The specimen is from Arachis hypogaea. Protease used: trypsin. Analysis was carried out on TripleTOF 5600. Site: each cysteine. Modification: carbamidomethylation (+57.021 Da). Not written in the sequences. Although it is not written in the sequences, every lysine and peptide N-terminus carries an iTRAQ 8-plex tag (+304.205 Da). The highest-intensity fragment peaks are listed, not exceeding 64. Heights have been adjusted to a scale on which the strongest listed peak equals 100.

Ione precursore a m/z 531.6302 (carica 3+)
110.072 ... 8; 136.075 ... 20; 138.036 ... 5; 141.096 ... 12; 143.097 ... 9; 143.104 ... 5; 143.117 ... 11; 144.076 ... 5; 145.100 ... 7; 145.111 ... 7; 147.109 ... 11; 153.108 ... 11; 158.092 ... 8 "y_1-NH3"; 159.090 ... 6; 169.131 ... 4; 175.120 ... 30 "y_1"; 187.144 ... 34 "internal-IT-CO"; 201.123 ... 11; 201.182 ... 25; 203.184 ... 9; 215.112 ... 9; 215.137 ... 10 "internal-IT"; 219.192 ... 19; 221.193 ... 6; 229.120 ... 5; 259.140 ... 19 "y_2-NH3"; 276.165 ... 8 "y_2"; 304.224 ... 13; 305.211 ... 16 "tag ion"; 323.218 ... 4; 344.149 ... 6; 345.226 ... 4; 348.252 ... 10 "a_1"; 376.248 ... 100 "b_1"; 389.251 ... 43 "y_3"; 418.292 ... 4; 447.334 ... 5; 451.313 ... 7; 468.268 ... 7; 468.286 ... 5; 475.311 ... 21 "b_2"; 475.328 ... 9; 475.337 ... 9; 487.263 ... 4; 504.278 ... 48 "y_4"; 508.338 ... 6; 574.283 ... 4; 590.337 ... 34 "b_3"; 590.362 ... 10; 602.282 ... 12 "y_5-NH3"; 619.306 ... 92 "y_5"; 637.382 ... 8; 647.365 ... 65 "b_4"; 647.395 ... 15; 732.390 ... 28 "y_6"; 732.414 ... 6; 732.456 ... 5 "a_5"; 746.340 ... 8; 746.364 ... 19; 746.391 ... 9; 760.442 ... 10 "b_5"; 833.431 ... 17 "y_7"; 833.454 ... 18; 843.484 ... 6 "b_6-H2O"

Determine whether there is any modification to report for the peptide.
Yes - deamidation on N8.

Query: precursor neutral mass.
1591.869 Da, found by subtracting 1.00728 from the m/z and multiplying the difference by 3.

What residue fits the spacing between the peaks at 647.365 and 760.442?
Spacing 113.077 -> leucine or isoleucine (L/I), residue mass 113.084.

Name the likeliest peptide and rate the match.
AVDGITLN(deam)DITR (99%)